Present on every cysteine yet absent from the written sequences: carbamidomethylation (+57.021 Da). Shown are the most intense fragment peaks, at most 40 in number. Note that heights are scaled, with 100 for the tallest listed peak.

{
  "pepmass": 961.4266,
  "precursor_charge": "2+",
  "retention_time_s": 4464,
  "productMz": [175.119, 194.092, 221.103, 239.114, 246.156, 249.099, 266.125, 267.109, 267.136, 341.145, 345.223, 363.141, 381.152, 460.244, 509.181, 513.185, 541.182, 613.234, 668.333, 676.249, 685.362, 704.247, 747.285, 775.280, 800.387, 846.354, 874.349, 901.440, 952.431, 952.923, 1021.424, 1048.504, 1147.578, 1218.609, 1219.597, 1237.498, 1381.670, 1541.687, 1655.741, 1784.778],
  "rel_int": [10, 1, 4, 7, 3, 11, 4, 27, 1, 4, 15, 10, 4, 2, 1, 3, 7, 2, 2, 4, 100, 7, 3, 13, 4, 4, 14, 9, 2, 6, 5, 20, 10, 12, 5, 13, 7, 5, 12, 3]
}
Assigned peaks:
mz,ion
175.119,y1
246.156,y2
345.223,y3
685.362,y6
800.387,y7
901.440,y8
1048.504,y9
1147.578,y10
1218.609,y11
1381.670,y12
1541.687,y13
1655.741,y14
1784.778,y15
267.109,b2
381.152,b3
541.182,b4
704.247,b5
775.280,b6
874.349,b7
1021.424,b8
1237.498,b10
668.333,y6-NH3
249.099,b2-H2O
363.141,b3-H2O
239.114,a2
513.185,a4
676.249,a5
747.285,a6
846.354,a7
952.431,p-H2O 2+
952.923,p-NH3 2+
341.145,int DPQ
509.181,int NCYA
Proposed sequence: HENCYAVFTDPQDVAR (secure, 99%)
Mods: only the fixed ones
Calculated monoisotopic mass: 1920.8425 Da
Mass error: -2.0 ppm
Intensity explained: 95%
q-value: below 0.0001
Protein: phosphoenolpyruvate carboxykinase (GTP) (NEMVEDRAFT_v1g166166, A7S416)
Taxon: Nematostella vectensis

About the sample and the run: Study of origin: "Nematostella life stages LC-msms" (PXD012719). Taxon: Nematostella vectensis. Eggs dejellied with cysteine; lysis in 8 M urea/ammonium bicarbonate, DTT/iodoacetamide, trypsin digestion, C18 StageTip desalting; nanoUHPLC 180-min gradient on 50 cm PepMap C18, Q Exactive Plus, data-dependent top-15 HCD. Proteolysis was carried out with trypsin. Fragmentation used: HCD.